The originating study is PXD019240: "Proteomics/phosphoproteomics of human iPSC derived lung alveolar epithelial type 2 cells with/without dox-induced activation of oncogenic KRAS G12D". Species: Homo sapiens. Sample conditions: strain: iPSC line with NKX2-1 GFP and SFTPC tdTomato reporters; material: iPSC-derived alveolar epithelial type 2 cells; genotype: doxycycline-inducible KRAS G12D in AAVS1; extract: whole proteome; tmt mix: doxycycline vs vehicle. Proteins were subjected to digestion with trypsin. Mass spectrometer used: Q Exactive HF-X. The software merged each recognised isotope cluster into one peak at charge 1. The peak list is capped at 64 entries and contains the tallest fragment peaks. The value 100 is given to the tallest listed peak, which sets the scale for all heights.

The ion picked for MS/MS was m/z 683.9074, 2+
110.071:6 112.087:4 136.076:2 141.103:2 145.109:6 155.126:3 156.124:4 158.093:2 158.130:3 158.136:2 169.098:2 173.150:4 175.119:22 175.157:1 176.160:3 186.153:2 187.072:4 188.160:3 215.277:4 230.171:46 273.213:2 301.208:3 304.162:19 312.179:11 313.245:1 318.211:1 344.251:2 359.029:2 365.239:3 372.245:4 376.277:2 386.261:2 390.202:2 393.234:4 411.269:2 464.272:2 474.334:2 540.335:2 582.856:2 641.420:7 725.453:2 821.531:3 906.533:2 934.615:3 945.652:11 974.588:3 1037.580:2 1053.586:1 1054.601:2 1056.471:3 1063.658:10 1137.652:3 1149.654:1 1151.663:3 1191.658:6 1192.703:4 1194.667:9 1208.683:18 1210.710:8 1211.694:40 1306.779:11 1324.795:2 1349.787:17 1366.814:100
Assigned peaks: 175.119 y1, 304.162 y2, 974.588 y6, 393.234 b1, 464.272 b2, 821.531 b3, 934.615 b4, 1063.658 b5, 1192.703 b6, 158.093 y1-NH3, 365.239 a1, 1366.814 p, 112.087 imm. R-NH3, 136.076 imm. Y, 230.171 tag ion
Likeliest peptide: (tmt)-YAK(tmt)LEER (confidence 99%)
Modified residues: a TMT 6/10/11-plex tag on the N-terminus and a TMT 6/10/11-plex tag on K3
Chemical formula: C56[13C]8H105N13[15N]2O17
Monoisotopic mass: 1365.8022 Da
Precursor error: -1.4 ppm
Intensity explained: 49%
Source protein: Zinc finger Ran-binding domain-containing protein 2 (ZRANB2, O95218)
Species: Homo sapiens
Observed mass: 1365.800 Da